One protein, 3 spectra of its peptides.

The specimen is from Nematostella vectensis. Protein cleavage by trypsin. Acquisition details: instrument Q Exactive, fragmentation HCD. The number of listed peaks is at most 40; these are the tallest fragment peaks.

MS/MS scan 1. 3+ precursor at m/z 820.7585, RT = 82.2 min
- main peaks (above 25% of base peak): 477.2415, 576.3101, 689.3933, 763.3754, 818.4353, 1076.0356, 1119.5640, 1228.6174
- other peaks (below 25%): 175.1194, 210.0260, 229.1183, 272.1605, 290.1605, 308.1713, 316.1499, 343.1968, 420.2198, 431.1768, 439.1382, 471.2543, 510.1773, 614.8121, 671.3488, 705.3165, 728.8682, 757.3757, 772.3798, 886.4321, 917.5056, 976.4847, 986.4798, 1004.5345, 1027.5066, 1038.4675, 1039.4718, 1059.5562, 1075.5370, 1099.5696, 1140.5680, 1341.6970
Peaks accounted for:
- 175.1194: y1 +R
- 420.2198: y4 +GST
- 477.2415: y5 +G
- 576.3101: y6 +V
- 689.3933: y7 +I
- 818.4353: y8 +E
- 917.5056: y9 +V
- 1004.5345: y10 +S
- 1119.5640: y11 +D
- 272.1605: b3 +SAL
- 343.1968: b4 +A
- 471.2543: b5 +Q
- 1099.5696: b11
- 1228.6174: b12 +E
- 614.8121: b12^2
- 1341.6970: b13 +I
- 671.3488: b13^2
- 728.8682: b14^2 +D
- 772.3798: b15^2 +S
- 886.4321: b17^2 +VE
- 763.3754: b15-H2O^2
- 229.1183: int ID
- 316.1499: int IDS
- 431.1768: int DSVE
Best candidate: SALAQSGLKNEEIDSVEIVGGSTR (secure, 99%)

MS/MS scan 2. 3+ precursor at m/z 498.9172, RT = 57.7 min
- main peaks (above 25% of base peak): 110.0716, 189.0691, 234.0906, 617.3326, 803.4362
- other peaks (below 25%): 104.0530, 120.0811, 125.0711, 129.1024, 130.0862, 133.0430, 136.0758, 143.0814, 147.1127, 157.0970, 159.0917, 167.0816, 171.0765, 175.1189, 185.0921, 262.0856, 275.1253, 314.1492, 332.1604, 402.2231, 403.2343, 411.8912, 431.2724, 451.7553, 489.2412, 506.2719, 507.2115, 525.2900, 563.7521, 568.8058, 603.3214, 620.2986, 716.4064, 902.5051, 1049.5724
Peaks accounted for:
- 175.1189: y1 +R
- 431.2724: y3 +KQ
- 603.3214: y5 +GD
- 716.4064: y6 +L
- 803.4362: y7 +S
- 402.2231: y7^2
- 902.5051: y8 +V
- 451.7553: y8^2
- 1049.5724: y9 +F
- 525.2900: y9^2
- 568.8058: y10^2 +S
- 617.3326: y11^2 +P
- 411.8912: y11^3
- 262.0856: b2 +C[+57.0215]T
- 133.0430: a1
- 234.0906: a2
- 157.0970: int PS-CO
- 167.0816: int PS-H2O
- 185.0921: int PS
- 314.1492: int PSF-H2O
- 332.1604: int PSF
- 120.0811: Imm-F
Best candidate: C[+57.0215]TPSFVSLGDKQR (secure, 99%)

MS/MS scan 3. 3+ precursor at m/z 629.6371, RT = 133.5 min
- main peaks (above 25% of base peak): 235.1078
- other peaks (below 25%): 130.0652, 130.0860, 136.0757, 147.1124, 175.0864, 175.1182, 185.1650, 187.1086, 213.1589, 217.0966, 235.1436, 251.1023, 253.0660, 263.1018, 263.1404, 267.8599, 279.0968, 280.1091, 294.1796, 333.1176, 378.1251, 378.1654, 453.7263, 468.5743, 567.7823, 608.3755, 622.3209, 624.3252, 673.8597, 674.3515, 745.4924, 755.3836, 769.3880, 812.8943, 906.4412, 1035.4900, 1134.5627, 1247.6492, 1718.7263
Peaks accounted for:
- 147.1124: y1 +K
- 294.1796: y2 +F
- 622.3209: y5 +AQE
- 769.3880: y6 +F
- 906.4412: y7 +H
- 453.7263: y7^2
- 1035.4900: y8 +E
- 1134.5627: y9 +V
- 567.7823: y9^2
- 1247.6492: y10 +L
- 624.3252: y10^2
- 673.8597: y11^2 +V
- 755.3836: y12^2 +Y
- 812.8943: y13^2 +D
- 263.1018: b2 +DF
- 378.1251: b3 +D
- 130.0860: y1-NH3
- 235.1078: a2
- 185.1650: int VL-CO
- 213.1589: int VL
- 235.1436: int YV-CO
- 251.1023: int DY-CO
- 263.1404: int YV
- 279.0968: int DY
- 378.1654: int DYV
- 136.0757: Imm-Y
Best candidate: DFDYVLVEHFAQEFK (secure, 99%)

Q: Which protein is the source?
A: Uncharacterized protein (NEMVEDRAFT_v1g233881, A7RFJ9).

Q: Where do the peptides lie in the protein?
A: CTPSFVSLGDKQR (34-46), DFDYVLVEHFAQEFK (233-247), SALAQSGLKNEEIDSVEIVGGSTR (321-344).

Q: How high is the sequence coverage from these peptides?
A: 52 of 843 residues covered (6%).